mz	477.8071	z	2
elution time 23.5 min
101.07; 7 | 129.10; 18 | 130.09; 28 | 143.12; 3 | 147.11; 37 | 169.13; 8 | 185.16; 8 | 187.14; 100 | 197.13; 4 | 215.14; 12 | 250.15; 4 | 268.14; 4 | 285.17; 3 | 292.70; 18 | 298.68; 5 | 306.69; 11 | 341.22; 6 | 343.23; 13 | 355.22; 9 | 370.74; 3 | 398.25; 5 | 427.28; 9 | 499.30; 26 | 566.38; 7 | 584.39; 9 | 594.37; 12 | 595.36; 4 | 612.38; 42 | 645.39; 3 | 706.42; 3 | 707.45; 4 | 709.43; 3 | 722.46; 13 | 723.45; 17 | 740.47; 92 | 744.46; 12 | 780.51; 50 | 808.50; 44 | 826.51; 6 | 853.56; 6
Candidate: TIQRLPVK (confident, 99%)
Formula: C43H79N13O11
Calculated mass: 953.6022 Da
Share of listed intensity explained: 84%
Bond coverage: 6 of 7
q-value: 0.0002
From protein: Secretion protein HlyD family protein (Fjoh_4903, A5FA65)
Residues: 324-331
Protein's organism: Flavobacterium johnsoniae
Precursor neutral mass: 953.600 Da
Order taken from the database: Q3-R4
Ion assignments: imm. Q (101.07), y1-H2O (129.10), y1-NH3 (130.09), y1 (147.11), a2 (187.14), b2-H2O (197.13), b2 (215.14), b4 2+ (250.15), internal QR (285.17), b5 2+ (306.69), y3 (343.23), b6 2+ (355.22), y6 2+ (370.74), internal IQR (398.25), y7 2+ (427.28), b4 (499.30), a5 (584.39), b5-H2O (594.37), b5 (612.38), b6 (709.43), y6-NH3 (723.45), y6 (740.47), a7 (780.51), b7 (808.50), y7 (853.56)

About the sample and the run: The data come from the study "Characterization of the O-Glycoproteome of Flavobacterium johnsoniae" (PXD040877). Species of origin: Flavobacterium johnsoniae UW101. Recorded for this sample: strain: UW101; extract: SDS-PAGE gel bands, trypsin digest. enzyme=trypsin. Spectra from Orbitrap Fusion Lumos.